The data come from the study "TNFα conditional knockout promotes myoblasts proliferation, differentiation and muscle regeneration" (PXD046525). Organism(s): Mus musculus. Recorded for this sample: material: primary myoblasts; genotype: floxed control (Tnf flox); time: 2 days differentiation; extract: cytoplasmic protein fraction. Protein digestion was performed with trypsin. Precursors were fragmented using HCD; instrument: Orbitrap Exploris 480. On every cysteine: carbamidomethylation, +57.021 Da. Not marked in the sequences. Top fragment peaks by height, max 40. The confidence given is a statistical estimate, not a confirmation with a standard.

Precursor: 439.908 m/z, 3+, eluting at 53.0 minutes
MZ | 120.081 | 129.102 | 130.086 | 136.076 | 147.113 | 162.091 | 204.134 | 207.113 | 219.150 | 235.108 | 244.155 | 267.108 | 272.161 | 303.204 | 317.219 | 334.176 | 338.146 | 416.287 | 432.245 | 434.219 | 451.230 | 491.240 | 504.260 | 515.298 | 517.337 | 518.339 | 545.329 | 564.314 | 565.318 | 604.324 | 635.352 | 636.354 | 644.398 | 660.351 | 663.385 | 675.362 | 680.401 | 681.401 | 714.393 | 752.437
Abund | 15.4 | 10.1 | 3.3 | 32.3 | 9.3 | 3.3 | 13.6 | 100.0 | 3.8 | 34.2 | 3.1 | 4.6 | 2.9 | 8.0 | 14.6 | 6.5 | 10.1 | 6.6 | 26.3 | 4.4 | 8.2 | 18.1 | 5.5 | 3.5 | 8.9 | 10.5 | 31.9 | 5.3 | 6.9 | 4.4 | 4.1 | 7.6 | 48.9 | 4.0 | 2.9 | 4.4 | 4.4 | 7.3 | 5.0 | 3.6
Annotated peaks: 434.219 [y3] | 491.240 [y4] | 604.324 [y5] | 675.362 [y6] | 515.298 [b4] | 714.393 [b6]
Sequences that fit:
  KSWIQALGVCR - 0.90
Modified residues: only the fixed ones | Elemental formula: C58H96N18O15S | Share of listed intensity explained: 8% | Protein's organism: Mus musculus | Order not fixed by the main ion series: K1-I4, V9-R11
Likely also present: EHALLAYTLGVK, 3+, precursor 438.92. Ions: 147.113 [y1] | 267.108 [b2] | 303.204 [y3] | 338.146 [b3] | 416.287 [y4] | 451.230 [b4] | 517.337 [y5] | 564.314 [b5] | 635.352 [b6] | 680.401 [y6]